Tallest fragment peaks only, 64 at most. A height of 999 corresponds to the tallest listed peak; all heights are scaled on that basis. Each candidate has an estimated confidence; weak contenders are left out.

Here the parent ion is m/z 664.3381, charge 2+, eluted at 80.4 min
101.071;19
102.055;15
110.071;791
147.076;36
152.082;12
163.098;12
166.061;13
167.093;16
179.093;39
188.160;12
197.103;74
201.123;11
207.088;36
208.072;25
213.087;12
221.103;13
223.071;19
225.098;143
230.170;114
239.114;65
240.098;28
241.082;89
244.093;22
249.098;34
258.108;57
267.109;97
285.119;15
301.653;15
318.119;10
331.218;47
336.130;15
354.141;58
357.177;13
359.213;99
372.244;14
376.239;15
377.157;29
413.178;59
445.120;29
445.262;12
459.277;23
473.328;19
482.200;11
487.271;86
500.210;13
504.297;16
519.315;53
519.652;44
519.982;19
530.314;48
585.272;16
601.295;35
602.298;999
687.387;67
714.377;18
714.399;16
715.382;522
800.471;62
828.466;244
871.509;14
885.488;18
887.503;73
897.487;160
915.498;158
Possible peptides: {"(+229.16)-EQDLLSHEQ": "99%"}
Error: -0.2 ppm
Share of listed intensity explained: 85%
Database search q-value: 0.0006
Precursor neutral mass: 1326.662 Da
Cleavage: one end was not made by the enzyme
Stretches of unproven order: H7-E8
Annotated peaks: {"101.071": "imm. Q", "102.055": "imm. E", "110.071": "imm. H", "147.076": "y1", "197.103": "internal-SH-CO", "201.123": "internal-LS", "207.088": "internal-SH-H2O", "225.098": "internal-SH", "230.170": "intact tag", "239.114": "internal-HE-CO", "244.093": "internal-QD", "249.098": "internal-HE-H2O", "258.108": "y2-H2O", "267.109": "internal-HE", "331.218": "a1", "336.130": "internal-SHE-H2O", "354.141": "internal-SHE", "357.177": "internal-QDL", "359.213": "b1", "413.178": "y3", "459.277": "a2", "482.200": "y4-H2O", "487.271": "b2", "500.210": "y4", "585.272": "b3-NH3", "602.298": "b3", "687.387": "a4", "715.382": "b4", "800.471": "a5", "828.466": "b5", "887.503": "a6", "897.487": "b6-H2O", "915.498": "b6"}

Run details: This one is from Homo sapiens. Recorded for this sample: material: seminal plasma. Proteolysis was carried out with trypsin. Instrument: LTQ Orbitrap Velos (fragmentation by HCD).